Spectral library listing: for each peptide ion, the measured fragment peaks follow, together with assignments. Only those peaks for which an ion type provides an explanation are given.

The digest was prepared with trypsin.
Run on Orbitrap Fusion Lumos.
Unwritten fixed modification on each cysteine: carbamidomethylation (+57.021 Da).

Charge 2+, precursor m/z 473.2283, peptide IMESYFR
104.053 5 imm M
112.087 1 imm R-NH3
120.081 6 imm F
136.075 5 imm Y
158.092 3 y1-NH3
175.119 16 y1
217.136 50 a2
233.095 3 int(ME-CO)
245.131 7 b2
251.101 2 int(SY)
261.089 4 int(ME)
283.143 2 int(YF-CO)
305.160 11 y2-NH3
311.137 1 int(YF)
322.186 5 y2
330.112 1 int(MES-H2O)
348.122 2 int(MES)
362.134 3 int(ESY-H2O)
380.144 2 int(ESY)
468.223 3 y3-NH3
485.249 6 y3
555.255 2 y4-NH3
572.281 38 y4
683.311 15 y5-H2O
701.324 100 y5
814.346 2 y6-H2O
815.338 2 y6-NH3
832.364 70 y6
Confidence: 99%

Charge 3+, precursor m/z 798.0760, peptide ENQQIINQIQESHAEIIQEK
101.071 39 imm Q
102.055 16 a1
129.102 16 y1-H2O
147.112 25 y1
214.155 19 int(QI-CO)
226.082 88 b2-H2O
228.134 14 int(IN)
240.097 25 int(QE-H2O)
242.150 27 int(QI)
243.108 70 int(NQ)
244.089 19 b2
257.123 22 int(QQ)
258.109 13 int(QE)
258.144 25 y2-H2O
276.154 28 y2
354.140 73 b3-H2O
355.129 16 b3-NH3
356.192 57 int(INQ)
371.163 30 int(NQQ)
372.148 24 b3
386.203 22 y3-H2O
387.186 39 y3-NH3
404.212 33 y3
469.276 18 int(QIIN)
482.198 44 b4-H2O
483.187 20 b4-NH3
500.209 24 b4
517.296 45 y4
595.284 20 b5-H2O
596.270 12 b5-NH3
613.284 14 b5
630.387 26 y5
647.811 16 y11-NH3++
759.416 21 y6
830.462 41 y7
967.521 40 y8
1054.550 53 y9
1165.580 13 y10-H2O
1183.590 51 y10
1294.626 39 y11-NH3
1311.653 50 y11
1424.729 31 y12
1535.773 42 y13-NH3
1649.820 24 y14-NH3
1666.831 76 y14
1761.900 27 y15-H2O
1779.917 100 y15
1893.009 32 y16
Confidence: 99%

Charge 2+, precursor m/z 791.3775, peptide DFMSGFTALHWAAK
104.053 22 imm M
110.071 20 imm H
120.080 17 imm F
129.102 10 y1-H2O
130.085 5 y1-NH3
147.112 10 y1
159.090 5 imm W
218.149 11 y2
219.079 8 int(MS)
221.128 9 int(FT-CO)
235.107 100 a2
249.125 6 int(FT)
258.089 7 int(MSG-H2O)
263.102 63 b2
276.101 5 int(MSG)
279.117 4 int(FM)
289.186 10 y3
322.185 4 int(ALH)
324.142 8 int(HW)
394.145 9 b3
395.180 8 int(HWA)
475.267 22 y4
594.811 7 y11++
612.323 36 y5
660.327 6 y12++
725.410 17 y6
796.444 18 y7
897.491 37 y8
1044.558 7 y9
1101.583 21 y10
1188.614 50 y11
1319.650 18 y12
Confidence: 99%